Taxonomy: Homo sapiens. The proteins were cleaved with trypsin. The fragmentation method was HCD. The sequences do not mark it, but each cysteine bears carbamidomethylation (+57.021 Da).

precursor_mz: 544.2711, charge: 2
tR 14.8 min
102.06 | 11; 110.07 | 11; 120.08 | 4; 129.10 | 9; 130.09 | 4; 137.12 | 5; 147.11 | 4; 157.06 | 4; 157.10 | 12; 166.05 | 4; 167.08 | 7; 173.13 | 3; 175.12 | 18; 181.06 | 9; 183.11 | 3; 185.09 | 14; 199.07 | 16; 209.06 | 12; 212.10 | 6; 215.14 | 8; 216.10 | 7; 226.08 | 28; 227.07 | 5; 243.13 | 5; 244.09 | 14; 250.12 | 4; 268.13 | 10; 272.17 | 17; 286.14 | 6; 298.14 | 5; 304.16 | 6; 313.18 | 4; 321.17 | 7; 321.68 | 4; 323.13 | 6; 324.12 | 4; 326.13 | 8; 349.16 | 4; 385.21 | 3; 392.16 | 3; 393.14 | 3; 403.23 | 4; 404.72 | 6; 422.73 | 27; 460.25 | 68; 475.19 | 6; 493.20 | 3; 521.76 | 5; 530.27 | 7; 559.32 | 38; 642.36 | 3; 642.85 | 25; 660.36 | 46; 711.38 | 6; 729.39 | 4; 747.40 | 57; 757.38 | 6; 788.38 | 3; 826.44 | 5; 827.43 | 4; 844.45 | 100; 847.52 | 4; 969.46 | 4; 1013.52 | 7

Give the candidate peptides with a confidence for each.
* ENPSTVGVER, 99%

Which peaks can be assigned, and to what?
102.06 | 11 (a(1)); 110.07 | 11 (unassigned); 120.08 | 4 (unassigned); 129.10 | 9 (int. VG-CO); 130.09 | 4 (unassigned); 137.12 | 5 (unassigned); 147.11 | 4 (unassigned); 157.06 | 4 (unassigned); 157.10 | 12 (int. VG); 166.05 | 4 (unassigned); 167.08 | 7 (int. PS-H2O); 173.13 | 3 (unassigned); 175.12 | 18 (y(1)); 181.06 | 9 (unassigned); 183.11 | 3 (unassigned); 185.09 | 14 (int. PS); 199.07 | 16 (unassigned); 209.06 | 12 (unassigned); 212.10 | 6 (int. NP); 215.14 | 8 (unassigned); 216.10 | 7 (a(2)); 226.08 | 28 (b(2)-H2O); 227.07 | 5 (b(2)-NH3); 243.13 | 5 (unassigned); 244.09 | 14 (b(2)); 250.12 | 4 (unassigned); 268.13 | 10 (int. PST-H2O); 272.17 | 17 (unassigned); 286.14 | 6 (int. PST); 298.14 | 5 (unassigned); 304.16 | 6 (y(2)); 313.18 | 4 (unassigned); 321.17 | 7 (unassigned); 321.68 | 4 (y(6)-H2O^2); 323.13 | 6 (b(3)-H2O); 324.12 | 4 (b(3)-NH3); 326.13 | 8 (unassigned); 349.16 | 4 (unassigned); 385.21 | 3 (int. PSTV); 392.16 | 3 (unassigned); 393.14 | 3 (unassigned); 403.23 | 4 (y(3)); 404.72 | 6 (unassigned); 422.73 | 27 (y(8)^2); 460.25 | 68 (y(4)); 475.19 | 6 (unassigned); 493.20 | 3 (unassigned); 521.76 | 5 (unassigned); 530.27 | 7 (unassigned); 559.32 | 38 (y(5)); 642.36 | 3 (y(6)-H2O); 642.85 | 25 (unassigned); 660.36 | 46 (y(6)); 711.38 | 6 (unassigned); 729.39 | 4 (y(7)-H2O); 747.40 | 57 (y(7)); 757.38 | 6 (unassigned); 788.38 | 3 (unassigned); 826.44 | 5 (y(8)-H2O); 827.43 | 4 (y(8)-NH3); 844.45 | 100 (y(8)); 847.52 | 4 (unassigned); 969.46 | 4 (unassigned); 1013.52 | 7 (unassigned)

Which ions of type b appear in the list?
b2.

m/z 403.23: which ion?
The m/z 403.23 peak is y(3), meaning the last 3 residues (VER), charge 1+.

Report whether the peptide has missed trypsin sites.
None.

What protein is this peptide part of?
Exonuclease 1 (EXO1, Q9UQ84), residues 392 to 401.